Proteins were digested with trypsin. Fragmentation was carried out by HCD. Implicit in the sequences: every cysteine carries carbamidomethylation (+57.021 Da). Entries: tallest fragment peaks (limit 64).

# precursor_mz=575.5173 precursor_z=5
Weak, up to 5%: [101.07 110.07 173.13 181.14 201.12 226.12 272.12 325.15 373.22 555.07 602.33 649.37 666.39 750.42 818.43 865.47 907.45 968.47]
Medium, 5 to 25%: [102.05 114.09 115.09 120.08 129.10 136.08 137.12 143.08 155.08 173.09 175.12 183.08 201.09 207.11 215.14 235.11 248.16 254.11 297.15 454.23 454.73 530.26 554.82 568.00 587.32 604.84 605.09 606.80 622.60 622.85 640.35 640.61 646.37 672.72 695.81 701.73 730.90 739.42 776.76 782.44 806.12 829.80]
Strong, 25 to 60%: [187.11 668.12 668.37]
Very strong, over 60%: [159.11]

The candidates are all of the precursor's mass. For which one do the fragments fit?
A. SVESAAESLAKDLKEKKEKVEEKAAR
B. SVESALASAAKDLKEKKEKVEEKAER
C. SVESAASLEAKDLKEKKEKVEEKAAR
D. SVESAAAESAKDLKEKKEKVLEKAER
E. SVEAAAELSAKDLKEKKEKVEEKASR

E

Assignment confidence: high, 99%
Interpreted peaks: immonium E 102.05 | a2 159.11 | y1 175.12 | b2 187.11 | int(EAA-H2O) 254.11 | int(EAA) 272.12 | y14^3 568.00 | y10^2 602.33 | y11^2 666.39 | y17^3 672.72 | y18^3 701.73 | y12^2 730.90 | y19^3 739.42 | y20^3 782.44 | y21^3 806.12 | y7 818.43 | y22^3 829.80